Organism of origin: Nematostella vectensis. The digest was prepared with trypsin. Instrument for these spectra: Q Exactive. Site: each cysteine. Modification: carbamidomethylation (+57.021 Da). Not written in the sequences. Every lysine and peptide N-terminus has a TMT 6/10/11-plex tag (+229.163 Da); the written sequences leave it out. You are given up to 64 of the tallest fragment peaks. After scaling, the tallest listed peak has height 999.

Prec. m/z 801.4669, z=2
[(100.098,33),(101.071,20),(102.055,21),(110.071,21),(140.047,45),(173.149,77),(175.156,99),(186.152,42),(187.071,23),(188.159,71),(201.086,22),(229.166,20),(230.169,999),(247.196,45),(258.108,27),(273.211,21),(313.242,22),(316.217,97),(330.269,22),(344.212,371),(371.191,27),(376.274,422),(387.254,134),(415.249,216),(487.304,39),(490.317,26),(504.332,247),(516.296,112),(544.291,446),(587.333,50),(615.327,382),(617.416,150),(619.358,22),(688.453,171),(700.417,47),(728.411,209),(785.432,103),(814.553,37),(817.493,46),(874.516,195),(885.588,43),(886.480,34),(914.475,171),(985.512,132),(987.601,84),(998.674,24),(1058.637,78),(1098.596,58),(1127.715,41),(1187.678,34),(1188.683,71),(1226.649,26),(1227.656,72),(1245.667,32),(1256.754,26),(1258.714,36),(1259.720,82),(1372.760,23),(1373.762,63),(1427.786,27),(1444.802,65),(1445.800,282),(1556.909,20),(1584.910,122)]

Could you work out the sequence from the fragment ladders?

The precursor m/z of 801.4669 at charge 2+ translates to a neutral mass of 1600.919 Da.

The y series is read from the C-terminus and starts from water plus a proton (19.018):
y1 376.274: +357.256 = K(+229.16)
y2 504.332: +128.058 = Q
y3 617.416: +113.084 = L/I
y4 688.453: +71.037 = A
y5 817.493: +129.040 = E
y6 874.516: +57.023 = G
y7 987.601: +113.085 = L/I
y8 1058.637: +71.036 = A
y9 1187.678: +129.041 = E
y10 1258.714: +71.036 = A
Delta mass, final y ion to intact peptide (MH+): 343.21 = N with the terminal +229.16

Start at 1.007 (a proton) and follow the b series from the N-terminus:
b1 344.212: +343.205 = N with the terminal +229.16
b2 415.249: +71.037 = A
b3 544.291: +129.042 = E
b4 615.327: +71.036 = A
b5 728.411: +113.084 = L/I
b6 785.432: +57.021 = G
b7 914.475: +129.043 = E
b8 985.512: +71.037 = A
b9 1098.596: +113.084 = L/I
b10 1226.649: +128.053 = Q
Mass difference, last b ion to MH+ minus H2O: 357.27 = K(+229.16)

The matching peptide is NAEALGEALQK; 1600.919 Da is its calculated mass. The ladders do not distinguish L from I.

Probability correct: 0.99
Peaks accounted for:
376.274 → y1
504.332 → y2
617.416 → y3
688.453 → y4
817.493 → y5
874.516 → y6
987.601 → y7
1058.637 → y8
1187.678 → y9
1258.714 → y10
344.212 → b1
415.249 → b2
544.291 → b3
615.327 → b4
728.411 → b5
785.432 → b6
914.475 → b7
985.512 → b8
1098.596 → b9
1226.649 → b10
487.304 → y2-NH3
316.217 → a1
387.254 → a2
516.296 → a3
587.333 → a4
700.417 → a5
886.480 → a7
187.071 → internal GE
201.086 → internal AE
258.108 → internal GEA
371.191 → internal EALG
101.071 → imm. Q
102.055 → imm. E
230.169 → cleaved tag